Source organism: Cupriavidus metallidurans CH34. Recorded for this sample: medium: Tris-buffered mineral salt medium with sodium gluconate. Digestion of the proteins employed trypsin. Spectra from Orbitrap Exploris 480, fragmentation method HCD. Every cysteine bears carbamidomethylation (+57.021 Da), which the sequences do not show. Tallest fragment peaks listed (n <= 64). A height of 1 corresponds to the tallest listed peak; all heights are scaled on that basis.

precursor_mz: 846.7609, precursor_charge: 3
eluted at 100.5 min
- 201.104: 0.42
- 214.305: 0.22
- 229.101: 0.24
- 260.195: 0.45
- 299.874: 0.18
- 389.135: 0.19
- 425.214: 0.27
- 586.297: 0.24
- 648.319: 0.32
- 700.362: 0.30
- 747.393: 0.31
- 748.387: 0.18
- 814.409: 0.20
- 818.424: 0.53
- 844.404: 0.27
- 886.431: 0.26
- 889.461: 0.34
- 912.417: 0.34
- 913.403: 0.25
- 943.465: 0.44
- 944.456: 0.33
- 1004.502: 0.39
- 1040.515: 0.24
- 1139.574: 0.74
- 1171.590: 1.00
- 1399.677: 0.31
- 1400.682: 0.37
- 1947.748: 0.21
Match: VKN(deam)GGSGVWGPVPMPANAAVSDADLK, 80%; alternatively something unlisted, 20%
Observed mass: 2537.261 Da
Identified fragments: 260.20 -> y2 +LK, 648.32 -> y6, 747.39 -> y7 +V, 818.42 -> y8 +A, 889.46 -> y9 +A, 1171.59 -> y12 +PAN, 586.30 -> y12++, 1399.68 -> y14 +PM, 700.36 -> b8, 886.43 -> b9 +W, 943.47 -> b10 +G, 1040.52 -> b11 +P, 1139.57 -> b12 +V, 201.10 -> internal PM-CO, 229.10 -> internal PM, 425.21 -> internal PANAA, 1400.68 -> y14 13C